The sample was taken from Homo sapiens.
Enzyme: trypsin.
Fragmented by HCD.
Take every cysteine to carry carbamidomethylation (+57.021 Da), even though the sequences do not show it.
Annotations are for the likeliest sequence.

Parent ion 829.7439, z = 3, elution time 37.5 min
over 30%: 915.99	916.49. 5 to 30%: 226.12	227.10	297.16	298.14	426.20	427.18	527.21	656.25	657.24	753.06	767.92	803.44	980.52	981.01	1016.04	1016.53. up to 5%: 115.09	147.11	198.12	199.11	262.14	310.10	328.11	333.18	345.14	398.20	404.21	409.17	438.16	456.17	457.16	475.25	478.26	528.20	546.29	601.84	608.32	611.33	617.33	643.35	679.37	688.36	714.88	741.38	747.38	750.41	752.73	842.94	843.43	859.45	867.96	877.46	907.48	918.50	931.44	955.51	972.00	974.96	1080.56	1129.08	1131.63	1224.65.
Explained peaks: 147.11 = y1; 262.14 = y2; 333.18 = y3; 404.21 = y4; 475.25 = y5; 546.29 = y6; 617.33 = y7; 688.36 = y8; 955.51 = y11; 478.26 = y11^2; 1224.65 = y14; 767.92 = y17^2; 803.44 = y18^2; 867.96 = y19^2; 916.49 = y20^2; 981.01 = y21^2; 1016.53 = y22^2; 1080.56 = y23^2; 1129.08 = y24^2; 753.06 = y24^3; 328.11 = b3; 456.17 = b4; 527.21 = b5; 656.25 = b6; 859.45 = y19-NH3^2; 907.48 = y20-H2O^2; 972.00 = y21-H2O^2; 310.10 = b3-H2O; 438.16 = b4-H2O; 198.12 = internal PQ-CO; 199.11 = internal PT; 226.12 = internal PQ; 227.10 = internal EP; 297.16 = internal PQA; 298.14 = internal AEP; 426.20 = internal PQAE; 427.18 = internal AEPQ(+0.98)
Candidates, best first:
1. DDPQAEPQ(+0.98)APGRPTAPGLAAAAAADK [0.99]
Modified residues: deamidation on Q8
Elemental formula: C105H167N31O39
Calculated mass: 2486.2037 Da
Error: +2.5 ppm
Matched intensity: 74%
Species: Homo sapiens